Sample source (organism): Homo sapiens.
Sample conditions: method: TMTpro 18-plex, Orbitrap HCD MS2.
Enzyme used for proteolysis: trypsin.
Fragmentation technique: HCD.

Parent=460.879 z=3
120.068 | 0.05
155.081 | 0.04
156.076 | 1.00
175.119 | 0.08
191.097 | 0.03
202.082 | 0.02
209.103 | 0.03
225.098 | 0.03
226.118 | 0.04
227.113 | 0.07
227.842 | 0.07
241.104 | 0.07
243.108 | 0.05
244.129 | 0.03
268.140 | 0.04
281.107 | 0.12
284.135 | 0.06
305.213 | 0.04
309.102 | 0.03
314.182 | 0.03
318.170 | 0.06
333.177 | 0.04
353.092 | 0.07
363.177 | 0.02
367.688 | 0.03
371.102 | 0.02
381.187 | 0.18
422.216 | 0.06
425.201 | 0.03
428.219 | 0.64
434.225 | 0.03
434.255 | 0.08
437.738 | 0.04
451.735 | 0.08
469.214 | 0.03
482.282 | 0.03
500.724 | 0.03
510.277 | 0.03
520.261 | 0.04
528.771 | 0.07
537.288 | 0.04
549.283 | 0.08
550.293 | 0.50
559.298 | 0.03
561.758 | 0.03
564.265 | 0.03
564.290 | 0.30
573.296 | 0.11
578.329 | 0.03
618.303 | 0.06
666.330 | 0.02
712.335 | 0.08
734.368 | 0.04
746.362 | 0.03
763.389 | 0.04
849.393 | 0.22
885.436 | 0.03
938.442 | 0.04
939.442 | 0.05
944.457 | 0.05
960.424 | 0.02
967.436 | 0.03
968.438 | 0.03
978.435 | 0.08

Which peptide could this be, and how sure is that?
[+304.2071]-EDS[+79.9663]QRPGAH, firm

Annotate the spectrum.
156.076 is y1+ | 428.219 is prec-H3PO4+++ | 564.290 is b8-H3PO4++ | 849.393 is y8-H3PO4+ | 381.187 is y4+ | 451.735 is b5-H3PO4++ | 434.255 is b1+ | 549.283 is b2+ | 528.771 is b7-H3PO4++ | 227.113 is y2+ | 618.303 is b3-H3PO4+ | 284.135 is y3+ | 333.177 is y6++ | 155.081 is internal PG | 520.261 is y5-NH3+ | 537.288 is y5+ | 734.368 is y7-H3PO4+ | 305.213 is intact tag | 226.118 is internal PGA | 425.201 is y8-H3PO4++ | 367.688 is y7-H3PO4++ | 209.103 is y2-H2O+ | 500.724 is b5++ | 746.362 is b4-H3PO4+ | 191.097 is y4++ | 363.177 is y4-H2O+

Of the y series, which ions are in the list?
y1, y2, y3, y4, y5 and y6.

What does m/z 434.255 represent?
The m/z 434.255 peak is b1+, meaning the first residue (E), charge 1+.

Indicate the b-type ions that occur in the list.
b1, b2 and b5.